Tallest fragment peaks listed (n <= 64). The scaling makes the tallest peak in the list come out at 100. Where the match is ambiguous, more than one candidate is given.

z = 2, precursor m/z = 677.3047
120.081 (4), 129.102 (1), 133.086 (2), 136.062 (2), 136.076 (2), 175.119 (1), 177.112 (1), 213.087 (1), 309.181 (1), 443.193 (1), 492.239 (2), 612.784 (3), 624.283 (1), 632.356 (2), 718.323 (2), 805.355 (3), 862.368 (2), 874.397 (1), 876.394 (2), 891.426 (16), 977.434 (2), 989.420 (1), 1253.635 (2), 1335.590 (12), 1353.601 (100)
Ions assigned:
F immonium 120.081
y1+ 175.119
y3+ 492.239
y10++ 612.784
b8+ 862.368
y7-NH3+ 874.397
y7+ 891.426
y8-NH3+ 989.420
prec+ 1353.601
Candidates: {"EAFDGARDMWR": "90%"}
PTMs: none
Calculated monoisotopic mass: 1352.5932 Da
Precursor error: +1.2 ppm
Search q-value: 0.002
Precursor neutral mass: 1352.595 Da
Stretches of unproven order: A2-D4, G5-D8, M9-W10

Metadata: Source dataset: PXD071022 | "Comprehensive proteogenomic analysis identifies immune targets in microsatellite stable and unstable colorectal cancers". This sample is of Homo sapiens origin. Experimental condition: material: primary tumor tissue (colon); clinical group: colorectal adenocarcinoma; extract: HLA class I peptides (W6/32 immunoprecipitation). These are peptides measured without any protease digest. What were the spectra measured on? Orbitrap Ascend.